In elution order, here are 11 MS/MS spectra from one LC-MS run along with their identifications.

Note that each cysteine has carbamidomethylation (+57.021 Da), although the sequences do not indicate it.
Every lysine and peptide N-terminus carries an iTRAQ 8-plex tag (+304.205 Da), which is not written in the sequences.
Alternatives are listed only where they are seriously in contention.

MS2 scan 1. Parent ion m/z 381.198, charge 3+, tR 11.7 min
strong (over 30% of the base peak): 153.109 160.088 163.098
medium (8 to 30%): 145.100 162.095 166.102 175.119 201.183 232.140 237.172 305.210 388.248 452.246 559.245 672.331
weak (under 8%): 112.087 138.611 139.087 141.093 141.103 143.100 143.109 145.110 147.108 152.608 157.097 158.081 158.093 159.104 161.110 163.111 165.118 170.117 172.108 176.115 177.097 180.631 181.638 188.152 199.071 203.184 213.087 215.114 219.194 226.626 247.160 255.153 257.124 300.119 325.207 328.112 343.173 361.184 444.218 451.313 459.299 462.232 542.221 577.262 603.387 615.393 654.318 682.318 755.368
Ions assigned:
m/z 175.119: y1 +R
m/z 232.140: y2 +G
m/z 361.184: y3 +E
m/z 462.232: y4 +T
m/z 577.262: y5 +D
m/z 452.246: b1 +M(+15.99)
m/z 158.093: y1-NH3
m/z 215.114: y2-NH3
m/z 343.173: y3-H2O
m/z 444.218: y4-H2O
m/z 559.245: y5-H2O
m/z 672.331: y6-H2O
m/z 112.087: imm R-NH3
m/z 305.210: tag ion
Assignment: M(+15.99)IDTEGR
Assignment confidence: near certain, 99%
Theoretical neutral mass: 1140.5752 Da; Backbone bonds with an ion: 6 of 6; Neutral mass: 1140.572 Da; Order not shown by the fragments: none

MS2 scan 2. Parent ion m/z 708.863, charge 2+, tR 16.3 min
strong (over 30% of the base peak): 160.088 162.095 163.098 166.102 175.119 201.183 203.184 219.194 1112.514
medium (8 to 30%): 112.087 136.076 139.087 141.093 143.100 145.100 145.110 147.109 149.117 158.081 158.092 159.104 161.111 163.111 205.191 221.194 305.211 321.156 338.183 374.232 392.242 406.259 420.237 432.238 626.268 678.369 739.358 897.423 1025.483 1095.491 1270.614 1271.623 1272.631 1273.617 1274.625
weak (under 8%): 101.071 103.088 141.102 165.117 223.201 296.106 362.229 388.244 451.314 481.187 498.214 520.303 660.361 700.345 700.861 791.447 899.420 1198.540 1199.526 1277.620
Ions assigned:
m/z 175.119: y1 +R
m/z 338.183: y2 +Y
m/z 498.214: y3 +C
m/z 626.268: y4 +Q
m/z 739.358: y5 +L
m/z 897.423: y7 +GT
m/z 1025.483: y8 +Q
m/z 392.242: b1 +S
m/z 520.303: b2 +Q
m/z 678.369: b4 +GT
m/z 791.447: b5 +L
m/z 158.092: y1-NH3
m/z 321.156: y2-NH3
m/z 481.187: y3-NH3
m/z 660.361: b4-H2O
m/z 700.345: parent-NH3^2
m/z 101.071: imm Q
m/z 112.087: imm R-NH3
m/z 136.076: imm Y
m/z 305.211: tag ion
Assignment: SQGTLQCYR
Assignment confidence: near certain, 99%
Theoretical neutral mass: 1415.7134 Da; Backbone bonds with an ion: 7 of 8; Neutral mass: 1415.711 Da; Order not shown by the fragments: G3-T4

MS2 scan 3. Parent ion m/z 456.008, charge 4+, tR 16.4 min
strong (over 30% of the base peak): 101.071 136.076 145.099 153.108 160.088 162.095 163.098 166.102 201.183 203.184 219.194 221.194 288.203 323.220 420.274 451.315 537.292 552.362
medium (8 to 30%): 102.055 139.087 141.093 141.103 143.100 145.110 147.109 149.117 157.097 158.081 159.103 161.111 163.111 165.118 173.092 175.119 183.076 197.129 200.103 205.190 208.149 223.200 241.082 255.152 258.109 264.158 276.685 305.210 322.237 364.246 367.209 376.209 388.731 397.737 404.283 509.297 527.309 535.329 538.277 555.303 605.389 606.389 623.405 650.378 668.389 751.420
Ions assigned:
m/z 451.315: y1 +K
m/z 552.362: y2 +T
m/z 276.685: y2^2
m/z 623.405: y3 +A
m/z 555.303: b2 +SY
m/z 668.389: b3 +L
m/z 605.389: y3-H2O
m/z 537.292: b2-H2O
m/z 650.378: b3-H2O
m/z 751.420: b4-H2O
m/z 364.246: a1
m/z 527.309: a2
m/z 101.071: imm Q
m/z 102.055: imm E
m/z 136.076: imm Y
m/z 305.210: tag ion
Assignment: SYLTAQETATK
Assignment confidence: very likely, 95%
Theoretical neutral mass: 1820.0141 Da; Backbone bonds with an ion: 5 of 10; Neutral mass: 1820.003 Da; Order not shown by the fragments: S1-Y2, T4-T8

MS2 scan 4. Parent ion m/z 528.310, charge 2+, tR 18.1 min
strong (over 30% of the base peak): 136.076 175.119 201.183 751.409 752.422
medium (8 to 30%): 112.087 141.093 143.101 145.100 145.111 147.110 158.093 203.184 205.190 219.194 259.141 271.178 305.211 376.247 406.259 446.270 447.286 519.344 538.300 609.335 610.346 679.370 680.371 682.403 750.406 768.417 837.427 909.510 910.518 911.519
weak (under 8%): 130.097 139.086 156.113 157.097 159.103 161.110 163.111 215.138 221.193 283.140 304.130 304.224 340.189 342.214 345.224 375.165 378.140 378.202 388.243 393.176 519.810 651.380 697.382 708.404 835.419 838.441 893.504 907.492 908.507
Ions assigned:
m/z 175.119: y1 +R
m/z 446.270: y4 +SAL
m/z 609.335: y5 +Y
m/z 680.371: y6 +A
m/z 376.247: b1 +A
m/z 447.286: b2 +A
m/z 610.346: b3 +Y
m/z 697.382: b4 +S
m/z 768.417: b5 +A
m/z 158.093: y1-NH3
m/z 271.178: y2-NH3
m/z 342.214: y3-NH3
m/z 679.370: b4-H2O
m/z 750.406: b5-H2O
m/z 393.176: internal AYSA
m/z 112.087: imm R-NH3
m/z 136.076: imm Y
m/z 305.211: tag ion
Assignment: AAYSALR
Assignment confidence: near certain, 99%
Theoretical neutral mass: 1054.6078 Da; Backbone bonds with an ion: 6 of 6; Neutral mass: 1054.605 Da; Order not shown by the fragments: none

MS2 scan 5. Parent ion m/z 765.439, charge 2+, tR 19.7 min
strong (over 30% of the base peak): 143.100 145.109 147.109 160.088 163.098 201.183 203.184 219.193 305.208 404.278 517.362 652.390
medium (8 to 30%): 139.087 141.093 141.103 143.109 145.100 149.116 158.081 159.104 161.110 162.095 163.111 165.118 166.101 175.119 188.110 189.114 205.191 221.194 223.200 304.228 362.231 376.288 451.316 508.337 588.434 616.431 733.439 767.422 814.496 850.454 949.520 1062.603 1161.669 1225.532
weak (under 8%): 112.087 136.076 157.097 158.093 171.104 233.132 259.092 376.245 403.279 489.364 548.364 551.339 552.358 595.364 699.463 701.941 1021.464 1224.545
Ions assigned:
m/z 451.316: y1 +K
m/z 508.337: y2 +G
m/z 595.364: y3 +S
m/z 652.390: y4 +G
m/z 767.422: y5 +D
m/z 404.278: b1 +V
m/z 517.362: b2 +L
m/z 616.431: b3 +V
m/z 850.454: y6-CH4SO
m/z 949.520: y7-CH4SO
m/z 1062.603: y8-CH4SO
m/z 699.463: b4-CH4SO
m/z 814.496: b5-CH4SO
m/z 376.288: a1
m/z 489.364: a2
m/z 588.434: a3
m/z 733.439: parent-CH4SO^2
m/z 305.208: tag ion
Assignment: VLVM(+15.99)DGSGK
Assignment confidence: near certain, 99%
Theoretical neutral mass: 1528.8744 Da; Backbone bonds with an ion: 8 of 8; Neutral mass: 1528.863 Da; Order not shown by the fragments: none

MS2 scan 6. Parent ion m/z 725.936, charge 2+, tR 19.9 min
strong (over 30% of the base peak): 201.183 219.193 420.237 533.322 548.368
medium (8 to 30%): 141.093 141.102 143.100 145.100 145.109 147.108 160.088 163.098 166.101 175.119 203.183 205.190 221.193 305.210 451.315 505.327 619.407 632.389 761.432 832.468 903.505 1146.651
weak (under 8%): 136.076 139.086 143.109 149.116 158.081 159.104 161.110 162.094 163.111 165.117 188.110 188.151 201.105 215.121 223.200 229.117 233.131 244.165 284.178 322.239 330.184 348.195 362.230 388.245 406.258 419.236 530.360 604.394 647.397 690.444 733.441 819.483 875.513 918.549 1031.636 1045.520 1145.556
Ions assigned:
m/z 451.315: y1 +K
m/z 548.368: y2 +P
m/z 619.407: y3 +A
m/z 690.444: y4 +A
m/z 819.483: y5 +E
m/z 918.549: y6 +V
m/z 1031.636: y7 +L
m/z 420.237: b1 +D
m/z 533.322: b2 +L
m/z 632.389: b3 +V
m/z 761.432: b4 +E
m/z 832.468: b5 +A
m/z 903.505: b6 +A
m/z 530.360: y2-H2O
m/z 505.327: a2
m/z 604.394: a3
m/z 733.441: a4
m/z 875.513: a6
m/z 229.117: internal VE
m/z 305.210: tag ion
Assignment: DLVEAAPK
Assignment confidence: near certain, 99%
Theoretical neutral mass: 1449.8653 Da; Backbone bonds with an ion: 7 of 7; Neutral mass: 1449.857 Da; Order not shown by the fragments: none

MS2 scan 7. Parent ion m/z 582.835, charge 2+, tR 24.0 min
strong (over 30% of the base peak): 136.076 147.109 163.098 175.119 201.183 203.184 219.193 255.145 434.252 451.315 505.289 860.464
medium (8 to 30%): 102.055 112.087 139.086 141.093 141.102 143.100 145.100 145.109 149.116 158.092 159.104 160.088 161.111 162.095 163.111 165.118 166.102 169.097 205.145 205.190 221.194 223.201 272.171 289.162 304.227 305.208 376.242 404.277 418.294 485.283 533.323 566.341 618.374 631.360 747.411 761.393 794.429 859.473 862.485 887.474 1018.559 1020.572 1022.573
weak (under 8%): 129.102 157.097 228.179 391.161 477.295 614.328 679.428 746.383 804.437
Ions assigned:
m/z 175.119: y1 +R
m/z 272.171: y2 +P
m/z 485.283: y4 +NV
m/z 614.328: y5 +E
m/z 761.393: y6 +F
m/z 404.277: b1 +V
m/z 794.429: b4 +FEN
m/z 158.092: y1-NH3
m/z 255.145: y2-NH3
m/z 102.055: imm E
m/z 112.087: imm R-NH3
Assignment: VFENVPR
Assignment confidence: near certain, 99%
Theoretical neutral mass: 1163.6606 Da; Backbone bonds with an ion: 6 of 6; Neutral mass: 1163.655 Da; Order not shown by the fragments: none

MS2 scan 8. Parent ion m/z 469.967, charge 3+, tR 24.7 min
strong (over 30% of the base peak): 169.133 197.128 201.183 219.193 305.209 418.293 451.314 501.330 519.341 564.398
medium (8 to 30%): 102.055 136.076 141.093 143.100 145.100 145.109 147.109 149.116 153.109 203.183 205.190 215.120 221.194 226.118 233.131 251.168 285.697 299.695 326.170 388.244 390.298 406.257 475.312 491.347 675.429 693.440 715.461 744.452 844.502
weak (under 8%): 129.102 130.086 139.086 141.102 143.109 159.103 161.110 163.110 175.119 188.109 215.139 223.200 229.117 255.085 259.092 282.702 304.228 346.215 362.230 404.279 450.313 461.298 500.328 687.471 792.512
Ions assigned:
m/z 451.314: y1 +K
m/z 564.398: y2 +L
m/z 282.702: y2^2
m/z 693.440: y3 +E
m/z 792.512: y4 +V
m/z 418.293: b1 +L
m/z 519.341: b2 +T
m/z 715.461: b4 +PV
m/z 844.502: b5 +E
m/z 675.429: y3-H2O
m/z 388.244: y4-NH3^2
m/z 501.330: b2-H2O
m/z 390.298: a1
m/z 491.347: a2
m/z 687.471: a4
m/z 169.133: internal PV-CO
m/z 197.128: internal PV
m/z 229.117: internal VE
m/z 326.170: internal PVE
m/z 102.055: imm E
m/z 305.209: tag ion
Assignment: LTPVELK
Assignment confidence: very likely, 90%
Theoretical neutral mass: 1406.8958 Da; Backbone bonds with an ion: 6 of 6; Neutral mass: 1406.879 Da; Order not shown by the fragments: none

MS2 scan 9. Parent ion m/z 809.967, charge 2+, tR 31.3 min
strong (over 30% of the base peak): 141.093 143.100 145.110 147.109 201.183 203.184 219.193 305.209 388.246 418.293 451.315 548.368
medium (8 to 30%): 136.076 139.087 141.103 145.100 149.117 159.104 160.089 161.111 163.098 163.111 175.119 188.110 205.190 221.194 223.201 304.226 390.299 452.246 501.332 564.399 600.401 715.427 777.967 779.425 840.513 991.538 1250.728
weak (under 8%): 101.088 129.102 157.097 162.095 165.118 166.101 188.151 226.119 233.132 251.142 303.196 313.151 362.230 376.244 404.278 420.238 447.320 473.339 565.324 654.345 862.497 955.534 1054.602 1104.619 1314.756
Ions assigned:
m/z 451.315: y1 +K
m/z 564.399: y2 +L
m/z 840.513: y4 +FE
m/z 955.534: y5 +D
m/z 1054.602: y6 +V
m/z 452.246: b1 +M(+15.99)
m/z 565.324: b2 +I
m/z 779.425: b4 +VD
m/z 501.332: b2-CH4SO
m/z 600.401: b3-CH4SO
m/z 715.427: b4-CH4SO
m/z 862.497: b5-CH4SO
m/z 991.538: b6-CH4SO
m/z 1104.619: b7-CH4SO
m/z 777.967: parent-CH4SO^2
m/z 305.209: tag ion
Assignment: M(+15.99)IVDFELK
Assignment confidence: very likely, 90%
Theoretical neutral mass: 1617.9261 Da; Backbone bonds with an ion: 6 of 7; Neutral mass: 1617.919 Da; Order not shown by the fragments: F5-E6

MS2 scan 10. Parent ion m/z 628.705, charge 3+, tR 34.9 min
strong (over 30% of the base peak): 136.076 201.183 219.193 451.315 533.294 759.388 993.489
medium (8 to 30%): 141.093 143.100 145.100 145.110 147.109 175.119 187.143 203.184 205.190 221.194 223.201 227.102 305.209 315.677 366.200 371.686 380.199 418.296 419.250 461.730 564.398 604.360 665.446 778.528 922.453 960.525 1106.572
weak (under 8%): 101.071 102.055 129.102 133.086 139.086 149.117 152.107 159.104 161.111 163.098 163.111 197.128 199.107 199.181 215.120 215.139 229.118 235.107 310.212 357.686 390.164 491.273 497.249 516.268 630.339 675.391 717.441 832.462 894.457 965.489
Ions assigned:
m/z 451.315: y1 +K
m/z 564.398: y2 +L
m/z 665.446: y3 +T
m/z 778.528: y4 +L
m/z 419.250: b1 +N
m/z 533.294: b2 +N
m/z 630.339: b3 +P
m/z 759.388: b4 +E
m/z 922.453: b5 +Y
m/z 993.489: b6 +A
m/z 1106.572: b7 +L
m/z 516.268: b2-NH3
m/z 894.457: a5
m/z 965.489: a6
m/z 187.143: internal LT-CO
m/z 197.128: internal LT-H2O
m/z 199.107: internal PE-CO
m/z 215.139: internal LT
m/z 227.102: internal PE
m/z 235.107: internal YA
m/z 390.164: internal PEY
m/z 102.055: imm E
m/z 136.076: imm Y
m/z 305.209: tag ion
Assignment: NNPEYALLTLK
Assignment confidence: near certain, 99%
Theoretical neutral mass: 1883.0978 Da; Backbone bonds with an ion: 10 of 10; Neutral mass: 1883.093 Da; Order not shown by the fragments: none

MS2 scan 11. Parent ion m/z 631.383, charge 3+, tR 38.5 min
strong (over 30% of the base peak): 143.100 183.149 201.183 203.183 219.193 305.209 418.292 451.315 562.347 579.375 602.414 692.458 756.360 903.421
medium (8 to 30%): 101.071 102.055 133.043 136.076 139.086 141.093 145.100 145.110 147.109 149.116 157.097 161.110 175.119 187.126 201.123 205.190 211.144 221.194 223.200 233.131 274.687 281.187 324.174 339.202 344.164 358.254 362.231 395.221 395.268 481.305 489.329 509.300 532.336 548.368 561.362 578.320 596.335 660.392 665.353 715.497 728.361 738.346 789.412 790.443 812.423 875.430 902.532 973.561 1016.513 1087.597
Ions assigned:
m/z 451.315: y1 +K
m/z 548.368: y2 +P
m/z 274.687: y2^2
m/z 418.292: b1 +L
m/z 489.329: b2 +A
m/z 602.414: b3 +L
m/z 715.497: b4 +L
m/z 395.221: y5-NH3^2
m/z 101.071: imm Q
m/z 305.209: tag ion
Assignment: LALLQAATSGNPK
Assignment confidence: near certain, 98%
Theoretical neutral mass: 1891.1352 Da; Backbone bonds with an ion: 6 of 12; Neutral mass: 1891.127 Da; Order not shown by the fragments: Q5-N11

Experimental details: The sample was sourced from Microcystis aeruginosa. Proteins were subjected to digestion with trypsin. The spectra come from Q Exactive HF, and fragmentation was by HCD.